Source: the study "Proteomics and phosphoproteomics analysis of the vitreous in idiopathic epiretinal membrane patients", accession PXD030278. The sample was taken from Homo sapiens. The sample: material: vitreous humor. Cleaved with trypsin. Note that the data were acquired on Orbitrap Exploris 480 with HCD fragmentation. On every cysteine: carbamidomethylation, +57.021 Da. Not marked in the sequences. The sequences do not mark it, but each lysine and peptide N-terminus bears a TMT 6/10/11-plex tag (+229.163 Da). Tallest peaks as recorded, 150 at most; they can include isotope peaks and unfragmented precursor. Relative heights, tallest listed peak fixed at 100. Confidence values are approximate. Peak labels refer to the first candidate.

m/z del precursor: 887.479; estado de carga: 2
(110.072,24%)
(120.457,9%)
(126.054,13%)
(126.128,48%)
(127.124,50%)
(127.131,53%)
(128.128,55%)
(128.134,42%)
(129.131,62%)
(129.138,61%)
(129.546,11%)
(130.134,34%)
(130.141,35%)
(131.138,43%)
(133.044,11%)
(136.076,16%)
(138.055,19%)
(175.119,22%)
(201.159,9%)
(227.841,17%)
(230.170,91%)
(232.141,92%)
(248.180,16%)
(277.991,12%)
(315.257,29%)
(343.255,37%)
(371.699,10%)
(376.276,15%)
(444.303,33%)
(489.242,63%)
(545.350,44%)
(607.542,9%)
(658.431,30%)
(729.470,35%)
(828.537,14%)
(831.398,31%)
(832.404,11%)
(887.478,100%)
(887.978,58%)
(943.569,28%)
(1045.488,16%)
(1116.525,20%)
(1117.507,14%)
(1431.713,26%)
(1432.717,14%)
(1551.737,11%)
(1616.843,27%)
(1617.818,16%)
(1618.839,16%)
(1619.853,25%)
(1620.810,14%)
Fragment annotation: 126.128 [reporter ion]; 127.124 [reporter ion]; 127.131 [reporter ion]; 128.128 [reporter ion]; 128.134 [reporter ion]; 129.131 [reporter ion]; 129.138 [reporter ion]; 130.134 [reporter ion]; 130.141 [reporter ion]; 131.138 [reporter ion]; 175.119 [y1]; 230.170 [tag ion]; 232.141 [y2]; 315.257 [a1]; 343.255 [b1]; 444.303 [b2]; 489.242 [y5]; 545.350 [b3]; 658.431 [b4]; 729.470 [b5]; 828.537 [b6]; 831.398 [y8]; 832.404 [y8 isotope]; 887.478 [p++]; 887.978 [p++ isotope]; 943.569 [b7]; 1045.488 [y10]; 1116.525 [y11]; 1431.713 [y14]; 1432.717 [y14 isotope]
Interpretation: LTTIAVDQVDAADGR
Match confidence: 0.99
Modifications: only the fixed ones; Elemental formula: C72[13C]4H129N20[15N]O27; Cleavages seen: 10 of 14; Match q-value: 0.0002; Source protein: Semaphorin-3F (SEMA3F, Q13275); Order taken from the database: Q8-D10, A11-D13